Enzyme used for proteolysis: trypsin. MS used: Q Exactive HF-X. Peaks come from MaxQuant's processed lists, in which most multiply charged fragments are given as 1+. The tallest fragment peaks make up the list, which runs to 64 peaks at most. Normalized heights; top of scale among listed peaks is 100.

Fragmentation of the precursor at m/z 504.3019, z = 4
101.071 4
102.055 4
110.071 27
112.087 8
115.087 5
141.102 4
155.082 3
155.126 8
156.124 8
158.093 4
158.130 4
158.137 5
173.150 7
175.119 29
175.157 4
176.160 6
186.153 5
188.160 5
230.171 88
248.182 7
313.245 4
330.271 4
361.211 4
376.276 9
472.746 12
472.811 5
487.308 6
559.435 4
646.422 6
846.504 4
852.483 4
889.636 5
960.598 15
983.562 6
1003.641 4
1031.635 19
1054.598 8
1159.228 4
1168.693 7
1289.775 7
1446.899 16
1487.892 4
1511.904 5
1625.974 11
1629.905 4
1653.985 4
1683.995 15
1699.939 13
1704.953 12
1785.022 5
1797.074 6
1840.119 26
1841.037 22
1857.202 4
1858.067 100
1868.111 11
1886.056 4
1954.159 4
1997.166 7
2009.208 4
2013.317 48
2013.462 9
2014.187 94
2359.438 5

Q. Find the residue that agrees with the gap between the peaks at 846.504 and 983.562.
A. The difference is 137.058, which corresponds to histidine (H), residue mass 137.059.

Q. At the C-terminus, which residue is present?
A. R, that is, arginine.

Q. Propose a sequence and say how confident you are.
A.
1. (+229.16)-MLK(+229.16)EAHAEK(+229.16)NR (confidence 99%)

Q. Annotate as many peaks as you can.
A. 102.055 [Imm-E]; 110.071 [Imm-H]; 112.087 [Imm-R-NH3]; 158.093 [y1-NH3]; 175.119 [y1]; 230.171 [cleaved tag]; 361.211 [b1]; 646.422 [y3]; 846.504 [y5]; 960.598 [b4]; 983.562 [y6]; 1003.641 [a5]; 1031.635 [b5]; 1054.598 [y7]; 1168.693 [b6]; 1653.985 [y10]; 2014.187 [precursor]

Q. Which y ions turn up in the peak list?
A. y1, y3, y5, y6, y7 and y10.